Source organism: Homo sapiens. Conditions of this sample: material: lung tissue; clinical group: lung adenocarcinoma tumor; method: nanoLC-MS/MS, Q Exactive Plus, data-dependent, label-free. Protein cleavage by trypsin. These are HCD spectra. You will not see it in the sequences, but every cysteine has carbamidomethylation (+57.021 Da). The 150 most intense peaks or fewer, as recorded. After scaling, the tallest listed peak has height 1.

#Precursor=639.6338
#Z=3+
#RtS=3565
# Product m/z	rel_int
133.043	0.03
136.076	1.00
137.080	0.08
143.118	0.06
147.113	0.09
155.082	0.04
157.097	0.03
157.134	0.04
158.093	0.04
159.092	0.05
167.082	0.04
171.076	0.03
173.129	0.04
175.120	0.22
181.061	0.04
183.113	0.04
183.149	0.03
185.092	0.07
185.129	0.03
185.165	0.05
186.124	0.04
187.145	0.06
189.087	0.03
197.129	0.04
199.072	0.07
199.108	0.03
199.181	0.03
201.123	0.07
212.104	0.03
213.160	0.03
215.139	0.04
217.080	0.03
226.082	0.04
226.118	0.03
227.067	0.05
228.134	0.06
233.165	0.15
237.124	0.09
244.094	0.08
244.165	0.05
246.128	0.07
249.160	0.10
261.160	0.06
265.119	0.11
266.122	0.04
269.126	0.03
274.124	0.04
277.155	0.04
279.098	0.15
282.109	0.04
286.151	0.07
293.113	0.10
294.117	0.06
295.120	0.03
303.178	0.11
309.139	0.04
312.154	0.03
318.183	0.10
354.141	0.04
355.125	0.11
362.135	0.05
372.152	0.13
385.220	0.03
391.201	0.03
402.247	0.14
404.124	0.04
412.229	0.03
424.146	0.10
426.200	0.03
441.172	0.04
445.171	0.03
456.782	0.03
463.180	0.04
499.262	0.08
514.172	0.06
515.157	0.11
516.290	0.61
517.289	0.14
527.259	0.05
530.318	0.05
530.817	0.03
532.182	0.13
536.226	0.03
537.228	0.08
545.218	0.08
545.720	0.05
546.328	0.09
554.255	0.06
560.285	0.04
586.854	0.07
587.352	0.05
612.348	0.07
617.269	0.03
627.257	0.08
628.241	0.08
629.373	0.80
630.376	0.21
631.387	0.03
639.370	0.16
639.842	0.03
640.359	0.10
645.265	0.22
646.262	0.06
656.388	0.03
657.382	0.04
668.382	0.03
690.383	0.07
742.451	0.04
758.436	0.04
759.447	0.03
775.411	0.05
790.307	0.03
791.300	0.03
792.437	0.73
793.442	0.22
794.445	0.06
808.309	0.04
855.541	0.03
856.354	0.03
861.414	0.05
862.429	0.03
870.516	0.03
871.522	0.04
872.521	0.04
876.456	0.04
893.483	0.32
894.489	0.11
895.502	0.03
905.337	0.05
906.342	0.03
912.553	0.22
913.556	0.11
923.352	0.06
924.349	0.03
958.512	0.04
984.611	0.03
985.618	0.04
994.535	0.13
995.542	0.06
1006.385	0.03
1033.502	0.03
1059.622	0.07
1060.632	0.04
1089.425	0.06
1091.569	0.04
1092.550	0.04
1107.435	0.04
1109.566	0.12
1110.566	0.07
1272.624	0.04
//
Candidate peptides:
1) QDQCIYN[Deamidated]TTYLNVQR | almost certain
PTMs: deamidation on N7 | Calculated mass: 1915.8734 Da | Precursor error: +3.2 ppm | Share of listed intensity explained: 64% | Backbone bonds with an ion: 13 of 14 | From protein: Alpha-1-acid glycoprotein 1 (ORM1, P02763) | Location: 87-101 | Protein's organism: Homo sapiens | Residues the ladder does not order: Q1-D2
Peak labels: imm(Y) at 136.08; y5 at 629.37; y6 at 792.44; y4 at 516.29; y7 at 893.48; y6 isotope at 793.44; b5 at 645.27; y1 at 175.12; y5 isotope at 630.38; YN[Deamidated] internal at 279.10; y4 isotope at 517.29; y3 at 402.25; b4 at 532.18; y8 at 994.54; b3 at 372.15; y9 at 1109.57; b4-NH3 at 515.16; y7 isotope at 894.49; y2 at 303.18; TY internal at 265.12; b3-NH3 at 355.13; IY-CO internal at 249.16; TY-CO internal at 237.12; b2 at 244.09; imm(Y) isotope at 137.08; y4-NH3 at 499.26; b5-H2O at 627.26; b5-NH3 at 628.24; y5-NH3 at 612.35; y9 isotope at 1110.57; y2-NH3 at 286.15; N[Deamidated]T-H2O internal at 199.07; CI-CO internal at 246.13; b7 at 923.35; LN internal at 228.13; b4-H2O at 514.17; y8 isotope at 995.54; y6 2nd isotope at 794.45; y6-NH3 at 775.41; b2-NH3 at 227.07; b7-H2O at 905.34; TY internal isotope at 266.12; b9-H2O at 1107.44; CI internal at 274.12; DQC internal at 404.12; IY internal at 277.16; y10 at 1272.62; y7-NH3 at 876.46; y1-NH3 at 158.09; b3-H2O at 354.14; b2-H2O at 226.08; b8-H2O at 1006.39; YLN internal at 391.20; a5 at 617.27; b7-H2O isotope at 906.34; N[Deamidated]T-CO internal at 189.09; b6-NH3 at 791.30; N[Deamidated]T internal at 217.08; b7 isotope at 924.35; imm(C(cam)) at 133.04; y3-NH3 at 385.22